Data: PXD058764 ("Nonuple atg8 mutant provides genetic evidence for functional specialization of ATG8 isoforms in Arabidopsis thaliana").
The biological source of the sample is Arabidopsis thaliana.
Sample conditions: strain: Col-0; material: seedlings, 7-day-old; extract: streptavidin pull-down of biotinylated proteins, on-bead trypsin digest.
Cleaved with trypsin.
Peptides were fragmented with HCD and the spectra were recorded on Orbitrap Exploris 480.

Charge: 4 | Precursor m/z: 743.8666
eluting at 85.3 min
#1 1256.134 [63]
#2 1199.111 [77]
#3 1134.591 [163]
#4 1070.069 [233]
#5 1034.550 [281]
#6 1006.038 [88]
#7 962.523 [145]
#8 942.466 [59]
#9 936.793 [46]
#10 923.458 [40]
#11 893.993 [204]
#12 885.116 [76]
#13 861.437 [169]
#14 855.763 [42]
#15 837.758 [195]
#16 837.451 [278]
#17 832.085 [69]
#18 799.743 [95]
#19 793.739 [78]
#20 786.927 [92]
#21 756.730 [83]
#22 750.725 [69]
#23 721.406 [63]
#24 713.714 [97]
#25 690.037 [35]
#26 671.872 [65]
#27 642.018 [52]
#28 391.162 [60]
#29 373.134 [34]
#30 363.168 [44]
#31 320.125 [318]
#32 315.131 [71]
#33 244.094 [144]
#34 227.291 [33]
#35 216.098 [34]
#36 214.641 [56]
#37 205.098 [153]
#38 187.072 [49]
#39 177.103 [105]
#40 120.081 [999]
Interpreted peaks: 214.641 is y3++, 671.872 is y11++, 721.406 is y12++, 786.927 is y13++, 837.451 is y14++, 893.993 is y15++, 962.523 is y16++, 642.018 is y16+++, 1006.038 is y17++, 1034.550 is y18++, 690.037 is y18+++, 1070.069 is y19++, 713.714 is y19+++, 1134.591 is y20++, 756.730 is y20+++, 1199.111 is y21++, 799.743 is y21+++, 1256.134 is y22++, 837.758 is y22+++, 861.437 is y23+++, 885.116 is y24+++, 923.458 is y25+++, 942.466 is y26+++, 205.098 is b2+, 320.125 is b3+, 391.162 is b4+, 177.103 is a2+, 363.168 is a4+, 187.072 is int. DA, 216.098 is int. AGS, 244.094 is int. NE, 315.131 is int. ANE, 373.134 is int. NEE, 120.081 is immonium F
Likeliest peptide: FGDAANEEAGSHLTMVSTEEILLERPR
Est. probability: 99%
Precursor error: +0.9 ppm | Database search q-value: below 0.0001 | Neutral mass: 2971.437 Da | Residues whose order the peaks leave open: S17-E24, R25-R27